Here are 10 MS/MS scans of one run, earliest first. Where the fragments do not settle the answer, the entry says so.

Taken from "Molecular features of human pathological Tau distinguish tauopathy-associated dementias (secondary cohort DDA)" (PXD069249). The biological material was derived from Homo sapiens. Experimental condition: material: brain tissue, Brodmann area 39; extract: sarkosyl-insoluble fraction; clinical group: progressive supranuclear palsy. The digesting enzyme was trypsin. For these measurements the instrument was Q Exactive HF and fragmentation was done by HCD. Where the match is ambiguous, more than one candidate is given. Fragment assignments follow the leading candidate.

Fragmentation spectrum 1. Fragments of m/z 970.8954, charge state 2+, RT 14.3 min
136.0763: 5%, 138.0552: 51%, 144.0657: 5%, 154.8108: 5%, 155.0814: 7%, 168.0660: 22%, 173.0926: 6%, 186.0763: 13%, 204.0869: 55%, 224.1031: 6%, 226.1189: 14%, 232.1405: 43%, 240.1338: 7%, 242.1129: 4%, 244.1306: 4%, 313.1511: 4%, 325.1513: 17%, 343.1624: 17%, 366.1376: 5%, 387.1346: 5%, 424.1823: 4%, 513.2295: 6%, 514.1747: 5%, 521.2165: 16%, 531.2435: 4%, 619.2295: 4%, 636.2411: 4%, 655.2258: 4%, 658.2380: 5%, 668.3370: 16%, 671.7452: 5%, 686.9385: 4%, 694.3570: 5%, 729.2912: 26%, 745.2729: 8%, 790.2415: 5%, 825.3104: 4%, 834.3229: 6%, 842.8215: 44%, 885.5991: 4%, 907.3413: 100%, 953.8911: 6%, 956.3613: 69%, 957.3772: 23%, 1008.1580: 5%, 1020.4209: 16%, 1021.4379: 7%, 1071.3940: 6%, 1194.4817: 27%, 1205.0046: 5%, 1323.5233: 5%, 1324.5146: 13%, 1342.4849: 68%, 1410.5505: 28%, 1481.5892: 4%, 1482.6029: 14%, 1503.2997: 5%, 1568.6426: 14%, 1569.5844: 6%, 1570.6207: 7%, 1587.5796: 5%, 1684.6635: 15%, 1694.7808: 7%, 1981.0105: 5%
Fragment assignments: 232.1405 (y2); 521.2165 (y4); 636.2411 (y5); 907.3413 (y7); 1020.4209 (y8); 1194.4817 (y9); 1323.5233 (y10); 1410.5505 (y11); 1481.5892 (y12); 1568.6426 (y13); 173.0926 (b2); 244.1306 (b3); 531.2435 (b6); 155.0814 (b2-H2O); 226.1189 (b3-H2O); 513.2295 (b6-H2O); 387.1346 (PC(pam)D internal)
ID: ATAESASEC(pam)LPC(pam)DC(pam)N(deam)GR
Posterior probability: 99%
Alternative assignments: none found
Explained intensity: 33% | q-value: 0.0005 | Observed mass: 1939.776 Da

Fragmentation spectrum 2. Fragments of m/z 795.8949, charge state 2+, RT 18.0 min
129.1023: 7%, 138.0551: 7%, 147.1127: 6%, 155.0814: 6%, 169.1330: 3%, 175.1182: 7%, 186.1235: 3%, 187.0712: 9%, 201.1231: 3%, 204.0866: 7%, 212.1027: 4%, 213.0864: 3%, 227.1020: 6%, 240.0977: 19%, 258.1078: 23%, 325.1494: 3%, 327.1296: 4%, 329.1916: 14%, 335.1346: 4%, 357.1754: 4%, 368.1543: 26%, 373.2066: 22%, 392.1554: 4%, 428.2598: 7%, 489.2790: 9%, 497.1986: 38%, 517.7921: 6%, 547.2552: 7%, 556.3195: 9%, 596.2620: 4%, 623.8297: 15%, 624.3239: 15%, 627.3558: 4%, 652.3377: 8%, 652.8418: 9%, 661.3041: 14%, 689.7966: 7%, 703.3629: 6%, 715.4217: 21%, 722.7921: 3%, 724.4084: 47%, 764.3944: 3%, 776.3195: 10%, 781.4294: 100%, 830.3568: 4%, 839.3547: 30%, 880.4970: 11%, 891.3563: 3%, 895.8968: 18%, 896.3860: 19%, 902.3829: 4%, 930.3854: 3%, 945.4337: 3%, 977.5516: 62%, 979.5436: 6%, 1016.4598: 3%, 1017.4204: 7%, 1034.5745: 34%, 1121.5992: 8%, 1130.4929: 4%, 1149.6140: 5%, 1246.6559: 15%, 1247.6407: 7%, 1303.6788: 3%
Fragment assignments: 175.1182 (y1); 329.1916 (y3); 428.2598 (y4); 556.3195 (y6); 627.3558 (y7); 724.4084 (y8); 781.4294 (y9); 880.4970 (y10); 977.5516 (y11); 489.2790 (y11 2+); 1034.5745 (y12); 517.7921 (y12 2+); 1246.6559 (y14); 623.8297 (y14 2+); 1303.6788 (y15); 652.3377 (y15 2+); 187.0712 (b2); 764.3944 (y9-NH3); 327.1296 (b4-H2O); 155.0814 (GP internal); 213.0864 (PS(fo) internal); 652.8418 (y15 2+ 13C)
ID: GETGPS(fo)GPVGPAGAVGPR
Posterior probability: 85%
Alternative assignments: none found
Explained intensity: 49% | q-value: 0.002 | Observed mass: 1589.775 Da

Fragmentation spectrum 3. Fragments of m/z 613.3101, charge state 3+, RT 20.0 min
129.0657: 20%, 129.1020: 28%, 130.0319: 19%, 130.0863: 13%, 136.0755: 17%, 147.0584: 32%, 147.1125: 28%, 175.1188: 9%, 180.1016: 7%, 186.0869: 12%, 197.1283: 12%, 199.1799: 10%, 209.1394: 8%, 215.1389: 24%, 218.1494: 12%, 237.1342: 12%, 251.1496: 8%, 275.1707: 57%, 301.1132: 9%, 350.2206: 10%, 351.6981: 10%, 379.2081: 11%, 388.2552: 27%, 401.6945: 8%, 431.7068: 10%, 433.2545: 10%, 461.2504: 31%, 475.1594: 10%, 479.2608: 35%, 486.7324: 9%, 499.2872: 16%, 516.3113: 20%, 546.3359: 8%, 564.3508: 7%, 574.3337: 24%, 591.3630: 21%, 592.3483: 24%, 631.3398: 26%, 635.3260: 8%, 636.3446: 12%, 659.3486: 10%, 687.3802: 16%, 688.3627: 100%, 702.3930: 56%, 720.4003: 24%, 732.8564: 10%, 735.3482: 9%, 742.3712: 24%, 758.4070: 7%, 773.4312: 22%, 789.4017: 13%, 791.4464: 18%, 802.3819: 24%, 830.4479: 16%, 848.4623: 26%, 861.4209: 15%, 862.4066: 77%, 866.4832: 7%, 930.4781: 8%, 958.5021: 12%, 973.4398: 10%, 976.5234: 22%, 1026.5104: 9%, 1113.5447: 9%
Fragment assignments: 147.1125 (y1); 218.1494 (y2); 275.1707 (y3); 388.2552 (y4); 516.3113 (y5); 631.3398 (y6); 688.3627 (y7); 862.4066 (y8); 431.7068 (y8 2+); 479.2608 (b4); 592.3483 (b5); 720.4003 (b6); 791.4464 (b7); 848.4623 (b8); 976.5234 (b9); 129.1020 (y1-H2O); 130.0863 (y1-NH3); 499.2872 (y5-NH3); 973.4398 (y9-NH3); 461.2504 (b4-H2O); 574.3337 (b5-H2O); 702.3930 (b6-H2O); 351.6981 (b6-H2O 2+); 773.4312 (b7-H2O); 830.4479 (b8-H2O); 958.5021 (b9-H2O); 802.3819 (b15-NH3 2+); 215.1389 (a2); 564.3508 (a5); 129.0657 (AG internal); 186.0869 (GQ internal); 209.1394 (VH-CO internal); 237.1342 (VH internal); 251.1496 (HI internal); 301.1132 (GN(deam)Q internal); 350.2206 (IVH internal); 379.2081 (HIQ internal); 475.1594 (QC(pam)GN(deam) internal)
ID: EIVHIQAGQC(pam)GN(deam)QIGAK
Posterior probability: 50%
Alternative assignments: EIVHLQAGQC(pam)GN(deam)QIGAK (confidence 50%)
Leucine and isoleucine cannot be told apart here.
Observed mass: 1836.908 Da

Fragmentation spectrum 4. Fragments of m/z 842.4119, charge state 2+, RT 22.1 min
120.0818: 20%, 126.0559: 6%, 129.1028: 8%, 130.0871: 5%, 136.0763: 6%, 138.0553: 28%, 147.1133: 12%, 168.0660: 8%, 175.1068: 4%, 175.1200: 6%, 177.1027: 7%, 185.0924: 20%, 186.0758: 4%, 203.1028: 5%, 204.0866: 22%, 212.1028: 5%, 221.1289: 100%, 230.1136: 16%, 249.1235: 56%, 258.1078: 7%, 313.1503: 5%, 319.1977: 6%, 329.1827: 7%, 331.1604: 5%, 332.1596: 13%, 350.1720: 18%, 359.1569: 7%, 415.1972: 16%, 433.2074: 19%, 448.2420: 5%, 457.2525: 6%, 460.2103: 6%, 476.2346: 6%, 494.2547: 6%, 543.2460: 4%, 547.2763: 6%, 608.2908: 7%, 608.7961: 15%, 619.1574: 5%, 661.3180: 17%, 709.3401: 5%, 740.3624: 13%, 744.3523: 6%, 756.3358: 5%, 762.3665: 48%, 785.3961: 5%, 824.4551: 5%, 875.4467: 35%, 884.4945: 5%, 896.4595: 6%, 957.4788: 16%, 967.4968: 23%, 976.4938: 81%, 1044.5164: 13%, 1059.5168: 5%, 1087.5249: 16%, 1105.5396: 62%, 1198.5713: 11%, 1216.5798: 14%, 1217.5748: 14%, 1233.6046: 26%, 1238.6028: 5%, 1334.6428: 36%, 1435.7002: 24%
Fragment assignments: 147.1133 (y1); 476.2346 (y4); 547.2763 (y5); 661.3180 (y6); 762.3665 (y7); 875.4467 (y8); 976.4938 (y9); 1105.5396 (y10); 1233.6046 (y11); 1334.6428 (y12); 1435.7002 (y13); 249.1235 (b2); 350.1720 (b3); 129.1028 (y1-H2O); 130.0871 (y1-NH3); 329.1827 (y3-H2O); 744.3523 (y7-H2O); 1087.5249 (y10-H2O); 1216.5798 (y11-NH3); 608.2908 (y11-H2O 2+); 608.7961 (y11-NH3 2+); 709.3401 (y13-H2O 2+); 332.1596 (b3-H2O); 433.2074 (b4-H2O); 221.1289 (a2); 175.1068 (TT-CO internal); 185.0924 (TT-H2O internal); 203.1028 (TT internal); 212.1028 (TQ-H2O internal); 230.1136 (TQ internal); 258.1078 (QE internal); 313.1503 (TTQ-H2O internal); 331.1604 (TTQ internal); 359.1569 (TQE internal); 120.0818 (imm(F)); 1217.5748 (y11-NH3 13C)
ID: TFTTQETITNAET(fo)AK
Posterior probability: 70%
Alternative assignments: none found
Observed mass: 1682.809 Da

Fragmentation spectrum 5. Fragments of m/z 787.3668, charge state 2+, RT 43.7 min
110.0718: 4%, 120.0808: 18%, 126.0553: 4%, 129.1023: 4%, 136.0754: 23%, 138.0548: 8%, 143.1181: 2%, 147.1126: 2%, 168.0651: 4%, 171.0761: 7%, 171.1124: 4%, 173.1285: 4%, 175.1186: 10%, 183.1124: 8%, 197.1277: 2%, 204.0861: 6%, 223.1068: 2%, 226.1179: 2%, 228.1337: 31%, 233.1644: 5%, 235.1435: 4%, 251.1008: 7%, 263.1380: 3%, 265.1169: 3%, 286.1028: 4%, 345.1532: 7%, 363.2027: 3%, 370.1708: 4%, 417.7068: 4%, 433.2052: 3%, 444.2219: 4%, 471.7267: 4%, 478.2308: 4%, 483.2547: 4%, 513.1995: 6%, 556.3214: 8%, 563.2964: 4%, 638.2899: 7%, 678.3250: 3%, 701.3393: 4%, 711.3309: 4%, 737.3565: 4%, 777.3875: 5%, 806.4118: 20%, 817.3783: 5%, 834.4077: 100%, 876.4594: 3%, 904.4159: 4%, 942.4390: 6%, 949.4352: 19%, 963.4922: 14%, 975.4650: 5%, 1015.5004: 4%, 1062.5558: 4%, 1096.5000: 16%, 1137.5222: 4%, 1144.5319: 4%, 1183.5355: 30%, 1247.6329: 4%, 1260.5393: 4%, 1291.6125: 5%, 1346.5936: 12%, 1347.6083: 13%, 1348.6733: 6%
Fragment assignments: 175.1186 (y1); 638.2899 (y5); 737.3565 (y6); 834.4077 (y7); 417.7068 (y7 2+); 949.4352 (y8); 1096.5000 (y9); 1183.5355 (y10); 1346.5936 (y11); 228.1337 (b3); 478.2308 (b5); 817.3783 (y7-NH3); 143.1181 (AV-CO internal); 171.1124 (AV internal); 197.1277 (PV internal); 223.1068 (YS-CO internal); 235.1435 (VY-CO internal); 251.1008 (YS internal); 263.1380 (VY internal); 513.1995 (YSFD internal); 120.0808 (imm(F)); 136.0754 (imm(Y)); 1347.6083 (y11 13C)
ID: GAVYSFDPVGS(fo)YQR
Posterior probability: 85%
Alternative assignments: none found
Explained intensity: 61% | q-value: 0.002 | Observed mass: 1572.719 Da

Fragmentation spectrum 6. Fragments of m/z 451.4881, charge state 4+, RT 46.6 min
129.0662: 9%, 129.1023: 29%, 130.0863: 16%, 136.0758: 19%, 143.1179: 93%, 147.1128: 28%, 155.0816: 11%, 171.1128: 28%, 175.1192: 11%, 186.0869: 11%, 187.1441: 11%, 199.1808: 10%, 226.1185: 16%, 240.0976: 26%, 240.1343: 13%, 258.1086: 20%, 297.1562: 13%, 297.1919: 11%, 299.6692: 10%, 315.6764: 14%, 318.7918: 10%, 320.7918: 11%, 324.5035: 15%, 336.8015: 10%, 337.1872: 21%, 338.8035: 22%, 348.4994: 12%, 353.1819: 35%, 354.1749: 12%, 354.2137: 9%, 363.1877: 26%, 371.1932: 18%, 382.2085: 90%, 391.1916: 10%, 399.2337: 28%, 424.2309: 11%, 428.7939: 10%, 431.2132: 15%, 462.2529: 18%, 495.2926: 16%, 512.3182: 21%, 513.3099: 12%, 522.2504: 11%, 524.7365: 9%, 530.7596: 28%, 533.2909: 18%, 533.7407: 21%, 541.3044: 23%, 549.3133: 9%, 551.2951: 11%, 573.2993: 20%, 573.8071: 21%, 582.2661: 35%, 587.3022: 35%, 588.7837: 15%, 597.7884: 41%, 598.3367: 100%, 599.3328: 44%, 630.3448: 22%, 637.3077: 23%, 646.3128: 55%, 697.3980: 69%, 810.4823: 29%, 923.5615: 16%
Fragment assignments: 147.1128 (y1); 363.1877 (y3); 462.2529 (y4); 533.2909 (y5); 630.3448 (y6); 315.6764 (y6 2+); 597.7884 (y12 2+); 646.3128 (y13 2+); 399.2337 (b4); 512.3182 (b5); 530.7596 (b11 2+); 587.3022 (b12 2+); 129.1023 (y1-H2O); 130.0863 (y1-NH3); 588.7837 (y12-H2O 2+); 637.3077 (y13-H2O 2+); 382.2085 (b4-NH3); 495.2926 (b5-NH3); 522.2504 (b11-NH3 2+); 226.1185 (PGA internal); 297.1562 (PGAA internal)
ID: KGVNLPGAAVDLPAVSEK and a calcium ion in place of two protons (+37.947 Da), position not fixed by the fragments
Posterior probability: 90%
Alternative assignments: none found
Observed mass: 1801.923 Da

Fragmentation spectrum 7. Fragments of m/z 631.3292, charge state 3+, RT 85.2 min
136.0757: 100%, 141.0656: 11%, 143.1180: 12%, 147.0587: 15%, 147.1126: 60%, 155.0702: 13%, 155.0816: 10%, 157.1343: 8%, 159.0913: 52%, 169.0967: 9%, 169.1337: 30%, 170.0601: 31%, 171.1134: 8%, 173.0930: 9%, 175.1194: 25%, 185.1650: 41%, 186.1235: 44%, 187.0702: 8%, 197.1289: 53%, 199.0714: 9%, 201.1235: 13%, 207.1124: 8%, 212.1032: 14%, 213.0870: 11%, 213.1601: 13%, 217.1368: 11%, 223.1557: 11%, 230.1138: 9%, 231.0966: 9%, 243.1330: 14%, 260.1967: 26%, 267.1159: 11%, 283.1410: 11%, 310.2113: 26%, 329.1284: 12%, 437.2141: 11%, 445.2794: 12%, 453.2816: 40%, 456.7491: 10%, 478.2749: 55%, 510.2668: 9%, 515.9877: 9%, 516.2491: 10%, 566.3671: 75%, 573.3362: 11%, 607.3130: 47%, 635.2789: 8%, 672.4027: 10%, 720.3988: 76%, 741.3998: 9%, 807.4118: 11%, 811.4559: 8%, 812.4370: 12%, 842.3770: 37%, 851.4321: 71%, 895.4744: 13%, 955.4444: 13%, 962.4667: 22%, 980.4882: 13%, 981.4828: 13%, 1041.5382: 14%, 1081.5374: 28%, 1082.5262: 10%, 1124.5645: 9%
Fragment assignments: 147.1126 (y1); 260.1967 (y2); 478.2749 (y4); 607.3130 (y5); 720.3988 (y6); 851.4321 (y7); 980.4882 (y8); 1081.5374 (y9); 453.2816 (b5); 566.3671 (b6); 811.4559 (b8); 456.7491 (b9 2+); 1041.5382 (b10); 962.4667 (y8-H2O); 169.0967 (b4-NH3 2+); 895.4744 (b9-NH3); 155.0816 (AT-H2O internal); 169.1337 (PV-CO internal); 173.0930 (AT internal); 185.1650 (VI-CO internal); 186.1235 (GK internal); 197.1289 (PV internal); 213.0870 (TQ(deam)-H2O internal); 213.1601 (VI internal); 231.0966 (TQ(deam) internal); 243.1330 (LE internal); 310.2113 (PVI internal); 981.4828 (y8 13C)
ID: AGKPVIC(pam)ATQ(deam)MLESMIK
Posterior probability: 95%
Alternative assignments: none found
Explained intensity: 60% | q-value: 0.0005 | Observed mass: 1890.966 Da

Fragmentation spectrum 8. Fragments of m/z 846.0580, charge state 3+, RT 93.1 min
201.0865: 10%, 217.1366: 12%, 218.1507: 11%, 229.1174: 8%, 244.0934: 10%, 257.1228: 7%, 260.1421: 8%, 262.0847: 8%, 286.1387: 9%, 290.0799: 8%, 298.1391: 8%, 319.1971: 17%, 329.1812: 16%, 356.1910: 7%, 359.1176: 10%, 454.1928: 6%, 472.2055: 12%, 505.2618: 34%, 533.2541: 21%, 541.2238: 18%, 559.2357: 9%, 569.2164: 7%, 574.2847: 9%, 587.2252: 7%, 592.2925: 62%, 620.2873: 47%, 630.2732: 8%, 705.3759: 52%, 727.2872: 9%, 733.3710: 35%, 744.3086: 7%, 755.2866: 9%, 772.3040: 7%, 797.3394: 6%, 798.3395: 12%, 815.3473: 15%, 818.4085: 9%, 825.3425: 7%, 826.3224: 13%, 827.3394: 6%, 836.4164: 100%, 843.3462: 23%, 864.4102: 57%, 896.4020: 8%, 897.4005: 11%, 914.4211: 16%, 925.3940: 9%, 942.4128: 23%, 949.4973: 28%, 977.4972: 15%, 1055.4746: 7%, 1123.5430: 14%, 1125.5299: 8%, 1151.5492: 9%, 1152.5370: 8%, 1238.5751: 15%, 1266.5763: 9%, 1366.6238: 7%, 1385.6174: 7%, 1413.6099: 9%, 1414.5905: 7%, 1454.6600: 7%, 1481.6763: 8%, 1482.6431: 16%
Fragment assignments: none
ID: unassigned
Observed mass: 2535.152 Da

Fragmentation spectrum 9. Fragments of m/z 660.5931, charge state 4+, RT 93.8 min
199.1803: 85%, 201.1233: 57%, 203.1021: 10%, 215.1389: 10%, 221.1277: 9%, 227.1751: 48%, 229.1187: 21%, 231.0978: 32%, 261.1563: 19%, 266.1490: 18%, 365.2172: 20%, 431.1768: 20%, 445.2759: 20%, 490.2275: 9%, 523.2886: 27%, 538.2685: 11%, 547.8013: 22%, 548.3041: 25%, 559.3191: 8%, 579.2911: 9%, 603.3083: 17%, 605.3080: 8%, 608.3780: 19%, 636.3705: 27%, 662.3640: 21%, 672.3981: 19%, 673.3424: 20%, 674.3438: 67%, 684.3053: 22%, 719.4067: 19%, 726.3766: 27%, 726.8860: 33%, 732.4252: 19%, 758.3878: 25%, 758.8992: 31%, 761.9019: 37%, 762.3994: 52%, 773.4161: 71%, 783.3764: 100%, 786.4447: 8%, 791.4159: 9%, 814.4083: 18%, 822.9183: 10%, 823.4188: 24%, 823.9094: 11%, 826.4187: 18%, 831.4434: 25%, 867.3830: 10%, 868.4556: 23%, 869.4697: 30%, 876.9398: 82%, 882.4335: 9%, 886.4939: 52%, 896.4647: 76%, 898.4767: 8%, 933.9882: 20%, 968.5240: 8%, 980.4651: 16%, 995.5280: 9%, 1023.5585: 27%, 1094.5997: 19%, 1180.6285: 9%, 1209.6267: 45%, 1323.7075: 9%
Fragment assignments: 548.3041 (y5); 732.4252 (y7); 869.4697 (y8); 673.3424 (y12 2+); 758.3878 (y14 2+); 822.9183 (y15 2+); 579.2911 (b5); 783.3764 (b7); 896.4647 (b8); 995.5280 (b9); 1180.6285 (y11-H2O); 814.4083 (y15-NH3 2+); 876.9398 (b16-H2O 2+)
ID: VIHDNFGIVEGLM(ox)T(fo)TVHAITATQK
Posterior probability: 20%
Alternative assignments: VIHDNFGIVEGLM(ox)TT(fo)VHAITATQK (confidence 20%)
Same sequence; the site is what is uncertain.
Observed mass: 2638.343 Da

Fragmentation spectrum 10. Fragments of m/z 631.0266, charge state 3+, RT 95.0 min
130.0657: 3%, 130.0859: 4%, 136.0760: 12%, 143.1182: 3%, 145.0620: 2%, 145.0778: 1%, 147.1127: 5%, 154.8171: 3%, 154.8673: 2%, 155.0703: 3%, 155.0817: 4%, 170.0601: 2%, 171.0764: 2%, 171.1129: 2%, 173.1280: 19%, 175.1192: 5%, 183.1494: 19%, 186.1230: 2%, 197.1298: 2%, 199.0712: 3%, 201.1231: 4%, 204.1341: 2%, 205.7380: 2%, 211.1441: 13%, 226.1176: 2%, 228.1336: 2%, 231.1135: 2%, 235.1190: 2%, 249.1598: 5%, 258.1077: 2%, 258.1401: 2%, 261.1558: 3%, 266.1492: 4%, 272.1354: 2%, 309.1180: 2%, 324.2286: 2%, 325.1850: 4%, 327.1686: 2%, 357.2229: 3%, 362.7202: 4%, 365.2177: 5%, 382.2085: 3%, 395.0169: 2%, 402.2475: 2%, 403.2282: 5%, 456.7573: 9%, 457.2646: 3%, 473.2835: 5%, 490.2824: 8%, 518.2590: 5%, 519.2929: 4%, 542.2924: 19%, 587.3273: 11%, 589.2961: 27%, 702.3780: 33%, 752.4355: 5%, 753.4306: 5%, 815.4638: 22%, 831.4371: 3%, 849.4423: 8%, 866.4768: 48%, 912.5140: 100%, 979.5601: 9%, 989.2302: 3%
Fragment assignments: 175.1192 (y1); 403.2282 (y3); 518.2590 (y4); 589.2961 (y5); 702.3780 (y6); 815.4638 (y7); 912.5140 (y8); 456.7573 (y8 2+); 258.1401 (b2); 542.2924 (b6); 752.4355 (b8); 866.4768 (b9); 979.5601 (b10); 490.2824 (b10 2+); 849.4423 (b9-NH3); 143.1182 (GL-CO internal); 155.0817 (GP internal); 171.1129 (GL internal); 183.1494 (PL-CO internal); 211.1441 (PL internal); 228.1336 (LN internal); 324.2286 (IPL internal); 325.1850 (PLN internal); 382.2085 (GPLN internal)
ID: KEGGLGPLNIPLLADVT(fo)R
Posterior probability: 85%
Alternative assignments: none found
Explained intensity: 71% | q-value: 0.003 | Observed mass: 1890.058 Da